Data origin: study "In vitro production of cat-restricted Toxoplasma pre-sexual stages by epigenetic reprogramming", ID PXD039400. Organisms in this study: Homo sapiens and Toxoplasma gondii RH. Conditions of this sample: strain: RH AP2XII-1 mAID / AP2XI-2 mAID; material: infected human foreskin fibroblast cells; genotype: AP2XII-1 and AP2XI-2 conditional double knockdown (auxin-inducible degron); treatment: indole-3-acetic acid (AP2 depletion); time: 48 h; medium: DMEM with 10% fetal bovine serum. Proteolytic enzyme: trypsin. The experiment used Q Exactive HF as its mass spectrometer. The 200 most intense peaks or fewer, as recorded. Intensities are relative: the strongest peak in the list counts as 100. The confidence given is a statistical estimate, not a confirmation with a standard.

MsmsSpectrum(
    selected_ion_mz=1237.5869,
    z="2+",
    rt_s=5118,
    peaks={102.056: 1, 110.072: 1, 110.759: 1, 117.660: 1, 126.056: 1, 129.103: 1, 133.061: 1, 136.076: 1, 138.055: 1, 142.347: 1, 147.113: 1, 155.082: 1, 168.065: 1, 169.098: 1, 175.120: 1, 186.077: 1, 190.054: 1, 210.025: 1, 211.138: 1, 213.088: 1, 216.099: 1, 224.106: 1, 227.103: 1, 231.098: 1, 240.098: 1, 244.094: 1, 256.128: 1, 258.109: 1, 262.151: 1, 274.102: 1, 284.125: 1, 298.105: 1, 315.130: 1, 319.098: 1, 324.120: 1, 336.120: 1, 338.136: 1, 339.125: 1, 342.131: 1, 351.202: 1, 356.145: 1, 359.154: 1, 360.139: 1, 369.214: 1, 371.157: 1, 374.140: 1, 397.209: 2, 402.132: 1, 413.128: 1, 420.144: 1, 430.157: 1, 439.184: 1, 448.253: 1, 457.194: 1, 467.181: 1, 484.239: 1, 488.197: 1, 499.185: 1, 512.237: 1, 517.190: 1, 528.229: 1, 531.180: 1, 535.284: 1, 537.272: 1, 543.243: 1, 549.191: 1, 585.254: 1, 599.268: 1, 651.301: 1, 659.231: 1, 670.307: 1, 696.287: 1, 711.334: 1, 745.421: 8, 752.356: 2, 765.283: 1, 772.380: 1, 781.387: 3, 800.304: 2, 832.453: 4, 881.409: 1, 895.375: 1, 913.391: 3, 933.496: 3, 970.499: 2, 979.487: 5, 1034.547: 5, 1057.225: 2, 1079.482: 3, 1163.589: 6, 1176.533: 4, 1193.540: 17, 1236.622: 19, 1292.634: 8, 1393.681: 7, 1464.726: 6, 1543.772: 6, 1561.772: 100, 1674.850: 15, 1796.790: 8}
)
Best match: DQADSPGELPATEETTSPISSVSR [0.99]
Calculated monoisotopic mass: 2473.1456 Da; Precursor mass error: +5.5 ppm; Bond coverage: 18 of 23; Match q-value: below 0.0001; Neutral mass: 2473.159 Da
Explained peaks: 102.056 immonium E, 155.082 int. PG, 169.098 int. PA, 175.120 y1, 213.088 int. TE-H2O, 216.099 a2, 231.098 int. TE, 244.094 b2, 262.151 y2, 274.102 int. ADS, 284.125 int. PGE, 298.105 b3-NH3, 315.130 b3, 342.131 int. TEE-H2O, 360.139 int. TEE, 371.157 int. ADSP, 397.209 int. PGEL, 413.128 b4-NH3, 430.157 b4, 448.253 y4, 517.190 b5, 528.229 int. PATEE, 535.284 y5, 745.421 y7, 772.380 y15-H2O(2+), 781.387 y15(2+), 800.304 b8, 832.453 y8, 895.375 b9-H2O, 913.391 b9, 933.496 y9, 979.487 y19(2+), 1034.547 y10, 1163.589 y11, 1292.634 y12, 1393.681 y13, 1464.726 y14, 1543.772 y15-H2O, 1561.772 y15, 1674.850 y16